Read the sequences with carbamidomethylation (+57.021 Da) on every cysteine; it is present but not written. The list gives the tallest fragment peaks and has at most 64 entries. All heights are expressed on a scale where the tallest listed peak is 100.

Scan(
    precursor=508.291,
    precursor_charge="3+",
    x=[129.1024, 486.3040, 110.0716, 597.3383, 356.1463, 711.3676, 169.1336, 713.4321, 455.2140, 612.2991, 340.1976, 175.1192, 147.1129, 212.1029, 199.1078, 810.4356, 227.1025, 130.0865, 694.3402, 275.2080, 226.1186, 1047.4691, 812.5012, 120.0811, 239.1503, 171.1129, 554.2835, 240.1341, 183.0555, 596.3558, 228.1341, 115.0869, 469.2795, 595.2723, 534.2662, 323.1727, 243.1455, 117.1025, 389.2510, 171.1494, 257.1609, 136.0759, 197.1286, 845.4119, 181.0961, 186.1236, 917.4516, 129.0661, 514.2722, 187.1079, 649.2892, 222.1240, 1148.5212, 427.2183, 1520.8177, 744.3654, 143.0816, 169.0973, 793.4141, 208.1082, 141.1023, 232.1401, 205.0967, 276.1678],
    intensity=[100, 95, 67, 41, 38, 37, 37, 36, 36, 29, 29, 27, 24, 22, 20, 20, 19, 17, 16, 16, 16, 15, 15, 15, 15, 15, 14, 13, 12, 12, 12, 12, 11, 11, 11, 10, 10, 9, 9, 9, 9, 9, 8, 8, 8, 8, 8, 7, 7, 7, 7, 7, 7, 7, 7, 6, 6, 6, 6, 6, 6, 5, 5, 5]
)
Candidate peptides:
1. KQPEEVVVQPNKK	99%
Calculated mass: 1521.8515 Da | Share of listed intensity explained: 58% | Bond coverage: 8 of 12 | Precursor neutral mass: 1521.851 Da | Residues whose order the peaks leave open: K1-Q2, P3-E5, V8-Q9
Fragment annotation: 129.1024 y1-H2O+; 486.3040 y4+; 597.3383 y5-NH3+; 356.1463 internal-PEE; 711.3676 b6+; 713.4321 y6+; 455.2140 internal-PEEV; 612.2991 b5+; 340.1976 internal-PNK; 147.1129 y1+; 810.4356 b7+; 130.0865 y1-NH3+; 694.3402 b6-NH3+; 275.2080 y2+; 812.5012 y7+; 120.0811 b2-H2O++; 239.1503 b2-H2O+; 554.2835 internal-PEEVV; 240.1341 b2-NH3+; 469.2795 y4-NH3+; 595.2723 b5-NH3+; 389.2510 y3+; 257.1609 b2+; 169.0973 b3-NH3++; 793.4141 b7-NH3+

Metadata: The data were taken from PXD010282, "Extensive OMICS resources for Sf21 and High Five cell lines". The study's record names Spodoptera frugiperda and Trichoplusia ni. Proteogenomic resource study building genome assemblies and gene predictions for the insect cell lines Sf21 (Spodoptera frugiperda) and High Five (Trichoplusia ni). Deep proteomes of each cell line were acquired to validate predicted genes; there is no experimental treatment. Recorded for this sample: strain: Sf21; material: cells; extract: tryptic peptides, high pH reversed-phase prefractionated; method: MaxQuant Andromeda peak list, HCD FTMS. Protease for the digest: trypsin. Charge deconvolution was applied to those fragments whose charge was readable.